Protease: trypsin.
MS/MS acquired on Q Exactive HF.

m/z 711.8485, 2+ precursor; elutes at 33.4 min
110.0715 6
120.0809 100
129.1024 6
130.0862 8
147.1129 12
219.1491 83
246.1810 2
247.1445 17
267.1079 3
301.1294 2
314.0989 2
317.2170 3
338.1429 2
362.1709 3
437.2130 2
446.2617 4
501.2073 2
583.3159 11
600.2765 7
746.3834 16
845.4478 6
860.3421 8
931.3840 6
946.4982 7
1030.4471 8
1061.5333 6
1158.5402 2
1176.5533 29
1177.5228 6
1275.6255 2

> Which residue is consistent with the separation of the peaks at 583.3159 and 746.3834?
The step is 163.0675; tyrosine (Y) has residue mass 163.0633 and matches it.

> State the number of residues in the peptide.
It has 12 residues.

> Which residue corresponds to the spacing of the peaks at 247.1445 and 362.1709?
A difference of 115.0264 is observed; it matches aspartate (D), residue mass 115.0269.

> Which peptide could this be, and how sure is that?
{"FVDDTVYHEAVK": "99%"}

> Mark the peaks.
  110.0715 imm. H
  120.0809 imm. F
  129.1024 y1-18
  130.0862 y1-17
  147.1129 y1
  219.1491 a2
  246.1810 y2
  247.1445 b2
  267.1079 internal-HE
  301.1294 internal-YH
  317.2170 y3
  362.1709 b3
  437.2130 internal-HEAV
  446.2617 y4
  501.2073 internal-YHEA
  583.3159 y5
  746.3834 y6
  845.4478 y7
  946.4982 y8
  1061.5333 y9
  1158.5402 y10-18
  1176.5533 y10
  1177.5228 b10
  1275.6255 y11

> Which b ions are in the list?
b2, b3 and b10.

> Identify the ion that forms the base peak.
Peak m/z 120.0809 -> imm. F: the immonium ion of phenylalanine.